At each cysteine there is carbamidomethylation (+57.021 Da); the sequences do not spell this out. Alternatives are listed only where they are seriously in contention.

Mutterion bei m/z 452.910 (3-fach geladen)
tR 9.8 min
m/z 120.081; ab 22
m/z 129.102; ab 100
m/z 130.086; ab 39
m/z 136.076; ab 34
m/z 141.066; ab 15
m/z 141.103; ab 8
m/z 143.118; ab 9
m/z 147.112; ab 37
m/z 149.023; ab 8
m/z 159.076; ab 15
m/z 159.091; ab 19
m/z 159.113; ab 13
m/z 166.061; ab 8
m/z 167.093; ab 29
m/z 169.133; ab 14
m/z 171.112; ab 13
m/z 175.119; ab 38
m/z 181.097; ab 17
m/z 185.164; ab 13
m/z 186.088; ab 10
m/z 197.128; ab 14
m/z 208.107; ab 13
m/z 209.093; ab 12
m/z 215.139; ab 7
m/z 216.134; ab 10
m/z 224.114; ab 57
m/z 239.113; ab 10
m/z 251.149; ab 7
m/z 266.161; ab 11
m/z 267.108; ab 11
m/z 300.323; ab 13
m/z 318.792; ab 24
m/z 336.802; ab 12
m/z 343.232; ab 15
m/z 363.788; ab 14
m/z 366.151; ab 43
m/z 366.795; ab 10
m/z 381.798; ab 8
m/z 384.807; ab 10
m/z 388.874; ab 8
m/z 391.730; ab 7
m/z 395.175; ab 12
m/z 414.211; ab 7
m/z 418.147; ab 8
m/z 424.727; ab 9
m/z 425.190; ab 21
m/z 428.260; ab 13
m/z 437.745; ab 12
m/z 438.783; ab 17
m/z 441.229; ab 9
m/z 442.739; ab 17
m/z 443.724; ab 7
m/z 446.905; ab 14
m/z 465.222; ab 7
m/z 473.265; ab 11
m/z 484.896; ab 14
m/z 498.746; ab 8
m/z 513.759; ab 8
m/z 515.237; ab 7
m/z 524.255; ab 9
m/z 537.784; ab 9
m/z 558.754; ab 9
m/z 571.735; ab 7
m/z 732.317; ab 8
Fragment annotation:
y1 147.112
y3 343.232
y7++ 437.745
y8++ 473.265
y1-H2O 129.102
y1-NH3 130.086
b2-H2O 208.107
b2-NH3 209.093
b3-NH3 395.175
b4-H2O 465.222
b6-NH3 732.317
b8-H2O++ 498.746
prec-H2O+++ 446.905
immonium W 159.091
Match: QPWAHEHKPVK - probable, 90%
Molecular formula: C63H93N19O15 | Backbone bonds with an ion: 4 of 10 | Protein: NADP-dependent malic enzyme 2 (NADP-ME2, Q9LYG3)

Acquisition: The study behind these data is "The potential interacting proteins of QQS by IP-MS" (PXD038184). Biological source: Arabidopsis thaliana. The sample: material: anthers; time: flower stage 12-15; extract: immunoprecipitate. Proteins were cut into peptides with trypsin. MS2 spectra: HCD, acquired on LTQ.